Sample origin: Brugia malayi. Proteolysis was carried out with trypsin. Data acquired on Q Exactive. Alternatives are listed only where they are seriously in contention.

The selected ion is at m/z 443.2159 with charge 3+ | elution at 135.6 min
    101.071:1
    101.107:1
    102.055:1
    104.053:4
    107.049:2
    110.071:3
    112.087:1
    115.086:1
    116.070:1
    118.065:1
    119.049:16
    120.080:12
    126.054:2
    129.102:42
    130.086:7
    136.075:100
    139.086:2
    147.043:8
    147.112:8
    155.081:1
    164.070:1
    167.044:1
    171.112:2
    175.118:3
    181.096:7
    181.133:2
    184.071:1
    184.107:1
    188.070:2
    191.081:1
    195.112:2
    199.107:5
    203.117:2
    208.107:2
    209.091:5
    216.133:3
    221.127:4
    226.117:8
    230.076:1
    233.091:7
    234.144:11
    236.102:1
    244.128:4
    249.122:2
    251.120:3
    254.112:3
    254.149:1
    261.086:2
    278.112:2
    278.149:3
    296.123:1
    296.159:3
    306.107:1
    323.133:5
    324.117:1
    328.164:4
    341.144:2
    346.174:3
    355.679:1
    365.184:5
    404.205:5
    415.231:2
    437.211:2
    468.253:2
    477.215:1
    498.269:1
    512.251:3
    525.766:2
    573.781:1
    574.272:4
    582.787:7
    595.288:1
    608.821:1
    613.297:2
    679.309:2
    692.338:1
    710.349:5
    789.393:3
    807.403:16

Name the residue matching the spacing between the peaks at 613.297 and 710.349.
They sit 97.052 apart, and that matches proline (P) (residue mass 97.053).

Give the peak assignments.
147.112,y1
234.144,y2
365.184,y3
512.251,y4
613.297,y5
710.349,y6
355.679,y6^2
807.403,y7
404.205,y7^2
468.253,y8^2
525.766,y9^2
582.787,y10^2
278.112,b2
129.102,y1-H2O
130.086,y1-NH3
216.133,y2-H2O
595.288,y5-H2O
692.338,y6-H2O
789.393,y7-H2O
573.781,y10-H2O^2
574.272,y10-NH3^2
261.086,b2-NH3
437.211,parent-H2O^3
171.112,int(PT-CO)
181.096,int(PT-H2O)
195.112,int(PP)
199.107,int(PT)
221.127,int(TF-CO)
230.076,int(ND)
244.128,int(DK)
249.122,int(TF)
278.149,int(PPT-H2O)
296.159,int(PPT)
328.164,int(PTF-H2O)
346.174,int(PTF)
477.215,int(PTFM)
101.107,imm(K)
104.053,imm(M)
120.080,imm(F)
136.075,imm(Y)

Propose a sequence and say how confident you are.
YNDKPPTFMSK (confidence 99%)

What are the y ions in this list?
y1, y2, y3, y4, y5, y6, y7, y8, y9 and y10.